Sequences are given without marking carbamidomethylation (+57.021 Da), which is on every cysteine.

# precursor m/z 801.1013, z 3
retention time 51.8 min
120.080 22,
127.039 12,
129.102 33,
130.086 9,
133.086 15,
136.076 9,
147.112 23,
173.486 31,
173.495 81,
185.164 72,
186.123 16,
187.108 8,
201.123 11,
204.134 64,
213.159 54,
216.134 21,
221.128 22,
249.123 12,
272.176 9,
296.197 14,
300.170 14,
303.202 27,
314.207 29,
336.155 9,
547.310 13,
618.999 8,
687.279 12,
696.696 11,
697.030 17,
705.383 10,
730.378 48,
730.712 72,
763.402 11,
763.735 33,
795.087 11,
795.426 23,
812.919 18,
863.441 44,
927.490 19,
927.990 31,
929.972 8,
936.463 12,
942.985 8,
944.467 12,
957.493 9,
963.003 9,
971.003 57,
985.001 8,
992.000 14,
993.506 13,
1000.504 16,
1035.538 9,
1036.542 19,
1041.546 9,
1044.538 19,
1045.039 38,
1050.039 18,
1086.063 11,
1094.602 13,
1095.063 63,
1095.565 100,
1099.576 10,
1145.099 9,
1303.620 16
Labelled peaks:
147.112 y1
204.134 y2
303.202 y3
547.310 y10++
812.919 y15++
863.441 y16++
927.490 y17++
971.003 y18++
1044.538 y19++
696.696 y19+++
1095.063 y20++
730.378 y20+++
763.402 y21+++
213.159 b2
314.207 b3
1000.504 b18++
1050.039 b19++
1099.576 b20++
129.102 y1-H2O
130.086 y1-NH3
186.123 y2-H2O
187.108 y2-NH3
1035.538 y19-H2O++
1086.063 y20-H2O++
296.197 b3-H2O
992.000 b18-NH3++
185.164 a2
795.087 prec-H2O+++
795.426 prec-NH3+++
201.123 internal-VT
216.134 internal-SK
221.128 internal-TF-CO
249.123 internal-TF
336.155 internal-TFS
120.080 imm(F)
697.030 y19+++ 13C
730.712 y20+++ 13C
927.990 y17++ 13C
1045.039 y19++ 13C
1095.565 y20++ 13C
Peptide call: IVTFSKTSETVDRPFGFSVVGK, probability 99%
PTMs: none; Monoisotopic mass: 2400.2689 Da; Precursor error: +5.5 ppm; Explained intensity: 75%; Bonds covered: 12 of 21; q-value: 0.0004; Residues whose order the peaks leave open: S8-D12, R13-S18

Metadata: The peptides come from proteins digested with trypsin. The spectra come from Orbitrap Fusion, and fragmentation was by HCD.